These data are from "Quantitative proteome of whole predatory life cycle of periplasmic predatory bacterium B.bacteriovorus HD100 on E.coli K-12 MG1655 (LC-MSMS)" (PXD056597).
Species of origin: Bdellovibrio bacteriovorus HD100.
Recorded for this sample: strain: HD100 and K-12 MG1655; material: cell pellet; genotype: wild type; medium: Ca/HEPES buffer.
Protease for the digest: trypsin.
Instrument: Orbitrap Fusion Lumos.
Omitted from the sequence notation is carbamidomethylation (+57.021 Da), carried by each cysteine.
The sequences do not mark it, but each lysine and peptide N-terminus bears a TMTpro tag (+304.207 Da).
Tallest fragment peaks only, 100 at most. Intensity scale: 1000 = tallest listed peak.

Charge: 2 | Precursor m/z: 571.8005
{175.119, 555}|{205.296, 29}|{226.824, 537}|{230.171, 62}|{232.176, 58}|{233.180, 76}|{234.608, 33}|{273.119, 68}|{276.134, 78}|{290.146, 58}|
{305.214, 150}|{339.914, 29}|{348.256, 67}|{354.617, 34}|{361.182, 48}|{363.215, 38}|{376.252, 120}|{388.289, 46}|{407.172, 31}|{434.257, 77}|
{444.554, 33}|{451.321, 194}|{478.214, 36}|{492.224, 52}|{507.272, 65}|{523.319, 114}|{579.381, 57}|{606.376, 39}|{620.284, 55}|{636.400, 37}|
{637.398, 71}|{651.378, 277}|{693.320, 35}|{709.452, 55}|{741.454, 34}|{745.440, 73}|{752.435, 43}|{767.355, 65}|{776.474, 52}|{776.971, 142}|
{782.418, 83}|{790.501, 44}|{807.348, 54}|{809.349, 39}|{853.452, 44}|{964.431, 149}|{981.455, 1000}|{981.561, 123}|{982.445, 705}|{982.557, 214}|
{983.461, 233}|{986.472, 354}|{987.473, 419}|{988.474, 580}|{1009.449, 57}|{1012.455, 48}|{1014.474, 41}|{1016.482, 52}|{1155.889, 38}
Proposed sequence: AFQMADR - confident
Modifications: only the fixed ones
Formula: C43[13C]7H80N12[15N]2O14S
Calculated monoisotopic mass: 1141.5875 Da
Mass error: -0.9 ppm
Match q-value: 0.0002
Species: Bdellovibrio bacteriovorus
Residues the ladder does not order: none
Assigned peaks: 175.119 y(1); 290.146 y(2); 361.182 y(3); 492.224 y(4); 620.284 y(5); 767.355 y(6); 376.252 b(1); 523.319 b(2); 651.378 b(3); 782.418 b(4); 853.452 b(5); 273.119 y(2)-NH3; 348.256 a(1); 407.172 internal FQM; 478.214 internal FQMA; 305.214 cleaved tag